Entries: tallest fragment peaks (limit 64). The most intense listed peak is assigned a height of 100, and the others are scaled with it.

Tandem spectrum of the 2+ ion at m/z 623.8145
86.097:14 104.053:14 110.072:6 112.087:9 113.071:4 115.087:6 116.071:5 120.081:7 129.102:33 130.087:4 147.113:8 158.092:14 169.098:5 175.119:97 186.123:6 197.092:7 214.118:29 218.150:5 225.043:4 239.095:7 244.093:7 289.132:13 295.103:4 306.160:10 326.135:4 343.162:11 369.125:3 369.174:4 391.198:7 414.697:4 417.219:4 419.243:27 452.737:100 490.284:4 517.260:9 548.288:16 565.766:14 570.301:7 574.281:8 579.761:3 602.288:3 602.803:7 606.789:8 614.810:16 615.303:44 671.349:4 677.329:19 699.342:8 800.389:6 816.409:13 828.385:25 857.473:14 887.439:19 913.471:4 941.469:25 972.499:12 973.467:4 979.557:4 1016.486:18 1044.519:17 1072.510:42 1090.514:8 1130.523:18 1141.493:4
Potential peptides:
* VNEAREELMR | secure
Chemical formula: C50H87N17O18S
Calculated mass: 1245.6136 Da
Precursor error: +0.7 ppm
Matched intensity: 79%
Observed mass: 1245.614 Da
Stretches of unproven order: none
Assigned peaks:
86.097 14 imm L/I
104.053 14 imm M
110.072 6 n/a
112.087 9 imm R-NH3
113.071 4 n/a
115.087 6 n/a
116.071 5 n/a
120.081 7 n/a
129.102 33 n/a
130.087 4 n/a
147.113 8 n/a
158.092 14 y1-NH3
169.098 5 n/a
175.119 97 y1
186.123 6 a2
197.092 7 b2-NH3
214.118 29 b2
218.150 5 n/a
225.043 4 n/a
239.095 7 n/a
244.093 7 int. NE
289.132 13 y2-NH3
295.103 4 n/a
306.160 10 y2
326.135 4 b3-NH3
343.162 11 b3
369.125 3 n/a
369.174 4 n/a
391.198 7 n/a
414.697 4 b7^2
417.219 4 y6^2
419.243 27 y3
452.737 100 y7^2
490.284 4 n/a
517.260 9 y8^2
548.288 16 y4
565.766 14 y9-NH3^2
570.301 7 b5
574.281 8 y9^2
579.761 3 n/a
602.288 3 n/a
602.803 7 n/a
606.789 8 n/a
614.810 16 parent-H2O^2
615.303 44 parent-NH3^2
671.349 4 a6
677.329 19 y5
699.342 8 b6
800.389 6 a7
816.409 13 y6-NH3
828.385 25 b7
857.473 14 n/a
887.439 19 y7-NH3
913.471 4 a8
941.469 25 b8
972.499 12 n/a
973.467 4 n/a
979.557 4 n/a
1016.486 18 y8-NH3
1044.519 17 a9
1072.510 42 b9
1090.514 8 n/a
1130.523 18 y9-NH3
1141.493 4 n/a

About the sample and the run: The study's record names Homo sapiens and Mus musculus. The proteins underwent trypsin digestion. For these measurements the instrument was Q Exactive.